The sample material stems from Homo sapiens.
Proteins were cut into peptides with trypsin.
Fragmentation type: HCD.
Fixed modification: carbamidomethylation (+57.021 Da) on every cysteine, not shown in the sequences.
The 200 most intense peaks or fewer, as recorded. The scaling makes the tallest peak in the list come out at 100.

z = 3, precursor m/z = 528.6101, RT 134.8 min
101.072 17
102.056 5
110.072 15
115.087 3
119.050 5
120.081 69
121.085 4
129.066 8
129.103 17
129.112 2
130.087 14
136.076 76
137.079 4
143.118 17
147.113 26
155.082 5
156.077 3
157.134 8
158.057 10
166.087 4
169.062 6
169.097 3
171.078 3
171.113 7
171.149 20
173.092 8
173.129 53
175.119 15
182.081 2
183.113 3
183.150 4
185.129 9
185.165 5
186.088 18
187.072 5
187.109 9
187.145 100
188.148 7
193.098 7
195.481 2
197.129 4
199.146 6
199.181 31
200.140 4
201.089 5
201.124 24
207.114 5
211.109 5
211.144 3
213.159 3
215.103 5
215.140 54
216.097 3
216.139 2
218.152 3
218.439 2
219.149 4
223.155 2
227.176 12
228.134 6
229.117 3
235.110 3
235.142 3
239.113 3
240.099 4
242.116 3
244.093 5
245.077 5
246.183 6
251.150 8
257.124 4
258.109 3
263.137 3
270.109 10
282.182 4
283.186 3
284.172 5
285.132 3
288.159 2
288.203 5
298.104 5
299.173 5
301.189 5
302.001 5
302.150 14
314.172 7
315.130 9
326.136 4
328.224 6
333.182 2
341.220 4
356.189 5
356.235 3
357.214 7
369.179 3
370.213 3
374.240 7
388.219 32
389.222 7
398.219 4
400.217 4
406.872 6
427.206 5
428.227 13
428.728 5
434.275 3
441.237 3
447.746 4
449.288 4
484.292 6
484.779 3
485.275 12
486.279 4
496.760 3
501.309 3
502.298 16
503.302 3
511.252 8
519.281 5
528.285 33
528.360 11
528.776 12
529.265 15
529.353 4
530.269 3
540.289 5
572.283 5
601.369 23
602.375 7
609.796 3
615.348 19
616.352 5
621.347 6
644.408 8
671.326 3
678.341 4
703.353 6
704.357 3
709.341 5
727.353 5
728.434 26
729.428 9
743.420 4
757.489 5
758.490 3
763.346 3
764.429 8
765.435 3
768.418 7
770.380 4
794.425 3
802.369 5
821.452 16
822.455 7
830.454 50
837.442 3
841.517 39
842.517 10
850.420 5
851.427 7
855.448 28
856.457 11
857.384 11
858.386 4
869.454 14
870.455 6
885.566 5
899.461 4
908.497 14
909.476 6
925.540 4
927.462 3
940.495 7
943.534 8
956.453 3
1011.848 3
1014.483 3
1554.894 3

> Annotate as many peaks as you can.
m/z 187.145: a2
m/z 136.076: Imm-Y
m/z 120.081: Imm-F
m/z 215.140: b2
m/z 147.113: y1
m/z 601.369: y5
m/z 129.103: y1-H2O
m/z 101.072: Imm-Q
m/z 502.298: y4
m/z 821.452: y7
m/z 908.497: y8
m/z 130.087: y1-NH3
m/z 485.275: y4-NH3
m/z 315.130: internal GQE
m/z 511.252: b5-H2O
m/z 764.429: y6
m/z 374.240: y3
m/z 188.148: a2 13C
m/z 602.375: y5 13C
m/z 357.214: y3-NH3
m/z 822.455: y7 13C
m/z 484.292: y4-H2O
m/z 246.183: y2
m/z 102.056: Imm-E
m/z 519.281: y9-H2O++
m/z 299.173: internal LGQ
m/z 802.369: b8-H2O
m/z 301.189: y5++
m/z 137.079: Imm-Y 13C
m/z 400.217: b4
m/z 486.279: y4-NH3 13C
m/z 197.129: b2-H2O
m/z 121.085: Imm-F 13C
m/z 503.302: y4 13C
m/z 765.435: y6 13C

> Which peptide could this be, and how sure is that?
TLGQEFSGYVQQVK
Certainty: 0.99
Alternatives: nothing close

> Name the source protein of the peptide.
Fumarate hydratase, mitochondrial (FH, P07954), residues 243 to 256.

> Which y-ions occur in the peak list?
y1, y2, y3, y4, y5, y6, y7 and y8.